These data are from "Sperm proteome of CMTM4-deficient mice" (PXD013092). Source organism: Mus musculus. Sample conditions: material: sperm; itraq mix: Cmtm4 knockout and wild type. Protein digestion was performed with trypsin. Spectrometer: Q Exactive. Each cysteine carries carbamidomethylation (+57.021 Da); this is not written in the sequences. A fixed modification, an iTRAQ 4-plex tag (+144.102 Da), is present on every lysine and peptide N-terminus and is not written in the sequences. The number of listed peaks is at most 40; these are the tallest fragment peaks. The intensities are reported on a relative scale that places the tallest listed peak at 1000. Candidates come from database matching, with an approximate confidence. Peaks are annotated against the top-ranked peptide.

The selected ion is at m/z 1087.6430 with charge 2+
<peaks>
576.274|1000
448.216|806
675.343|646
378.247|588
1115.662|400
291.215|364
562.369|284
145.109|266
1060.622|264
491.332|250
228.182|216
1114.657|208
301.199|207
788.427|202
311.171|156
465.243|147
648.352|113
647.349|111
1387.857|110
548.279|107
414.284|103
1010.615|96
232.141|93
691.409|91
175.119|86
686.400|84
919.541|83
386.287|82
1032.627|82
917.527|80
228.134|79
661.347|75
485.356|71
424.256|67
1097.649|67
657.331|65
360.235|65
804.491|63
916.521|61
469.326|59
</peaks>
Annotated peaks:
291.215  y1 +K
378.247  y2 +S
491.332  y3 +L
562.369  y4 +A
691.409  y5 +E
804.491  y6 +L
1114.657  y9 +PVN
232.141  b1 +S
448.216  b3 +TD
576.274  b4 +Q
675.343  b5 +V
788.427  b6 +I
1060.622  b7 +K
360.235  y2-H2O
657.331  b5-H2O
548.279  a4
647.349  a5
1032.627  a7
228.134  int(QV)
311.171  int(PVN)
386.287  int(IK)
424.256  int(PVNL)
469.326  int(KPV)
485.356  int(VIK)
145.109  tag ion
Possible sequences:
- STDQVIKPVNLEALSK - 0.99
Modified residues: only the fixed ones
Molecular formula: C88[13C]9H168N23[15N]3O29
Monoisotopic mass: 2173.2684 Da
Matched intensity: 76%
Bonds covered: 12 of 15
Protein's organism: Mus musculus
Order taken from the database: T2-D3, P8-N10